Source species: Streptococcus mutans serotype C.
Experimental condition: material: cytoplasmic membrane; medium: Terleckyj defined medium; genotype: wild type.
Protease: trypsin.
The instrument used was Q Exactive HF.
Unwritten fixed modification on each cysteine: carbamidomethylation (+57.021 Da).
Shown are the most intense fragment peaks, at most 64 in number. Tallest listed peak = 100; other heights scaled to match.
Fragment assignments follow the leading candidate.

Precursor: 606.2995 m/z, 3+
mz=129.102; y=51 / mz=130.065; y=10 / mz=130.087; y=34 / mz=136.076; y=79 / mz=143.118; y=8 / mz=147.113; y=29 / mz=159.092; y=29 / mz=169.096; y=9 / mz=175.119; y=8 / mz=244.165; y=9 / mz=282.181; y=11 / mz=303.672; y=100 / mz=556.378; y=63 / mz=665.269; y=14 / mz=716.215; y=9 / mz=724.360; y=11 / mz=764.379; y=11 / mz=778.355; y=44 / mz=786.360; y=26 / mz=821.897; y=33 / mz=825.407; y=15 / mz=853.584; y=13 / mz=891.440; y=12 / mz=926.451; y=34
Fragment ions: 147.11 is y1 +K; 724.36 is y7; 825.41 is y8 +T; 926.45 is y9 +T; 665.27 is b5; 778.36 is b6 +L; 891.44 is b7 +L; 786.36 is b14^2; 129.10 is y1-H2O; 130.09 is y1-NH3
Candidate: DMRDFLLTTAQEAGVK plus a sodium ion in place of a proton (+21.982 Da), site not determined (confidence 0.40); alternatively something unlisted (confidence 0.60)